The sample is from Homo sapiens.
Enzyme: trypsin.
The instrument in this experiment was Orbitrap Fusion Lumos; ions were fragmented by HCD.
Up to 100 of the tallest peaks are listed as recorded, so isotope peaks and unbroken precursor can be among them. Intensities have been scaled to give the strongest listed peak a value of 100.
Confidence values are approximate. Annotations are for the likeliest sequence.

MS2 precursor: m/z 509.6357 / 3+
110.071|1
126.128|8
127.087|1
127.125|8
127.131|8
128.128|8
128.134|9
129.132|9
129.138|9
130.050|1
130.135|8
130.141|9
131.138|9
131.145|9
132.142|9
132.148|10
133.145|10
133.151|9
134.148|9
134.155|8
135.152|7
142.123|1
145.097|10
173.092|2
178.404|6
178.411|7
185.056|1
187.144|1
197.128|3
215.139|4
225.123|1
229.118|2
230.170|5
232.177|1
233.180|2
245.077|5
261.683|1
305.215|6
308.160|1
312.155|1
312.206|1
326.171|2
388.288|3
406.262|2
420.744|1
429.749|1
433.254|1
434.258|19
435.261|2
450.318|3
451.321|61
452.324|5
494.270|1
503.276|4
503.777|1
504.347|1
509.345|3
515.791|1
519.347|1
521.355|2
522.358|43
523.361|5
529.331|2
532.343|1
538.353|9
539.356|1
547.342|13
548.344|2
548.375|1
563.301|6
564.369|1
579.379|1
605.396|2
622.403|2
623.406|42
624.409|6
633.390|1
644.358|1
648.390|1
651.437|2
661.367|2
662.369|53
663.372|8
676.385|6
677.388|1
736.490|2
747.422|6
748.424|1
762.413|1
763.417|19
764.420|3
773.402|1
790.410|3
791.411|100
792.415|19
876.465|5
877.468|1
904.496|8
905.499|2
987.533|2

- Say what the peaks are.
  791.411 b4 | 451.321 y1 | 662.369 b3 | 522.358 y2 | 623.406 y3 | 792.415 b4 M+1 | 434.258 b1 | 763.417 a4 | 547.342 b2 | 132.148 tag reporter | 133.145 tag reporter | 145.097 internal-TA-CO | 133.151 tag reporter | 128.134 tag reporter | 129.138 tag reporter | 130.141 tag reporter | 134.148 tag reporter | 132.142 tag reporter | 131.145 tag reporter | 131.138 tag reporter | 129.132 tag reporter | 130.135 tag reporter | 127.131 tag reporter | 663.372 b3 M+1 | 128.128 tag reporter | 134.155 tag reporter | 126.128 tag reporter | 904.496 b5 | 127.125 tag reporter | 135.152 tag reporter | 624.409 y3 M+1 | 305.215 whole tag | 452.324 y1 M+1 | 245.077 internal-DE | 523.361 y2 M+1 | 215.139 internal-IT | 197.128 internal-IT-H2O | 764.420 a4 M+1 | 173.092 internal-TA | 529.331 b2-H2O | 987.533 b6-H2O | 406.262 a1 | 905.499 b5 M+1 | 435.261 b1 M+1 | 605.396 y3-H2O | 736.490 y4 | 229.118 internal-LD | 548.344 b2 M+1 | 773.402 b4-H2O | 519.347 a2 | 644.358 b3-H2O | 187.144 internal-IT-CO | 261.683 y2(2+) | 312.206 y3(2+) | 504.347 y2-H2O

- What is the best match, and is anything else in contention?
    (tmtpro)-ELDEITAK(tmtpro)	confident, 99%

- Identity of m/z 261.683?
  The ion at m/z 261.683 is y2(2+), corresponding to the last 2 residues (AK), charge 2+.

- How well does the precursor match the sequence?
  Using the theoretical m/z of 509.6356, one obtains an error of +0.3 ppm.

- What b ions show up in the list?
  b1, b2, b3, b4 and b5.

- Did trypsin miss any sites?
  None were missed.